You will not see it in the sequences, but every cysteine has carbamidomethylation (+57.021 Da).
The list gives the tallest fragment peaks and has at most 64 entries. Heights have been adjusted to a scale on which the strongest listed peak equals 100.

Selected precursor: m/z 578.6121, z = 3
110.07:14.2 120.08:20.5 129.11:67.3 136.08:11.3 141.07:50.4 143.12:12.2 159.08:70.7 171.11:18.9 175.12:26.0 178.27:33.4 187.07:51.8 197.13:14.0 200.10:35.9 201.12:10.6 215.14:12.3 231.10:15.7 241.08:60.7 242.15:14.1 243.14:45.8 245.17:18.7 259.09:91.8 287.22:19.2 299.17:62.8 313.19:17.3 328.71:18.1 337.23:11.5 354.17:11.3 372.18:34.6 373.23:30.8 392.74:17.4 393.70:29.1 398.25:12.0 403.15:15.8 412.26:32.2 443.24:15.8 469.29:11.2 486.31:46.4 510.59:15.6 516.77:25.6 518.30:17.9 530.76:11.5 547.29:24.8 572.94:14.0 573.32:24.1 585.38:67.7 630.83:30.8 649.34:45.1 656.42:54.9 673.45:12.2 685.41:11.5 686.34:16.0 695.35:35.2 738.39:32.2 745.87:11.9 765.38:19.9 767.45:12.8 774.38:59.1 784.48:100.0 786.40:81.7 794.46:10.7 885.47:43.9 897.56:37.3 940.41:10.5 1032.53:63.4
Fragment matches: y(6) at 786.40 | a(2) at 159.08 | y(8) at 1032.53 | y(13) 2+ at 774.38 | b(2) at 187.07 | y(5) at 649.34 | y(7) at 885.47 | y(11) 2+ at 695.35 | y(10) 2+ at 630.83 | y(6) 2+ at 393.70 | y(1) at 175.12 | y(8) 2+ at 516.77 | y(9) 2+ at 573.32 | imm F at 120.08 | y(13)-H2O 2+ at 765.38 | y(4) at 518.30 | y(11)-H2O 2+ at 686.34 | int GTED at 403.15 | y(7) 2+ at 443.24 | imm H at 110.07 | parent-NH3 3+ at 572.94 | y(12) 2+ at 745.87
Proposed peptides:
1. GEGTEDIFVHMETLR	confident, 99%
Monoisotopic mass: 1732.8090 Da; Share of listed intensity explained: 37%; Cleavages seen: 11 of 14; Protein's organism: Rhizobium etli; Neutral mass: 1732.814 Da; Stretches of unproven order: G1-E2, E12-L14

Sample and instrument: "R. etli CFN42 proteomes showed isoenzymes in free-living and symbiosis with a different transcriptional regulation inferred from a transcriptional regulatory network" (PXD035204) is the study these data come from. The origin of the sample is Rhizobium etli CFN 42. The digestion used trypsin. MS/MS on LTQ, fragmentation by HCD.